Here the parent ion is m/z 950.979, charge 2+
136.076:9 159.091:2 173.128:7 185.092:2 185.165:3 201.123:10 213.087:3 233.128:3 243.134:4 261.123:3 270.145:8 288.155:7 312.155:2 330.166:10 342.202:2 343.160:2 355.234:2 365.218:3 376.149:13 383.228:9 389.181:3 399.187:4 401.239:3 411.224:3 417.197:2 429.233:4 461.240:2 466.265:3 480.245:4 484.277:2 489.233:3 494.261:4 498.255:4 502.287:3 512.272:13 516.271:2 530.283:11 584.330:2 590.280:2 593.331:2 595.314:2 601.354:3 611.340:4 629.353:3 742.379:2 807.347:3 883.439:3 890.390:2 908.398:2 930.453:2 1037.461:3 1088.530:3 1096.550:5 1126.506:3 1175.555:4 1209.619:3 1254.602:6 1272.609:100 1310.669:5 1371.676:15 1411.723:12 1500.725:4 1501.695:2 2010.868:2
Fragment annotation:
| m/z | ion |
|---|---|
| 365.218 | y3 |
| 466.265 | y4 |
| 595.314 | y5 |
| 742.379 | y6 |
| 930.453 | y8 |
| 1088.530 | y10 |
| 1175.555 | y11 |
| 1272.609 | y12 |
| 1371.676 | y13 |
| 1500.725 | y14 |
| 201.123 | b2 |
| 288.155 | b3 |
| 401.239 | b4 |
| 530.283 | b5 |
| 629.353 | b6 |
| 1254.602 | y12-H2O |
| 270.145 | b3-H2O |
| 383.228 | b4-H2O |
| 512.272 | b5-H2O |
| 611.340 | b6-H2O |
| 173.128 | a2 |
| 502.287 | a5 |
| 601.354 | a6 |
| 185.092 | internal PS |
| 243.134 | internal LE |
| 312.155 | internal SLE-H2O |
| 330.166 | internal SLE |
| 342.202 | internal LEV |
| 343.160 | internal PSGT |
| 429.233 | internal SLEV |
Best candidate: SLSLEVPSGTSTFETFAK
Chance of being right: 99%
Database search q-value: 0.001
Observed mass: 1899.943 Da
Order not fixed by the main ion series: S1-L2, G9-T10, S11-T12, F16-K18

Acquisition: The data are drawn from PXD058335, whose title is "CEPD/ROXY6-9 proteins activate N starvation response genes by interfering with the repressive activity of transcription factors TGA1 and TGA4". Taxon: Arabidopsis thaliana. Conditions of this sample: strain: Col-0; material: root; treatment: biotin 150 µM, 1 h; extract: streptavidin pull-down of biotinylated proteins. Digest: trypsin. Run on Q Exactive HF. Fragment peaks have been charge-reduced to 1+ wherever their charge could be determined.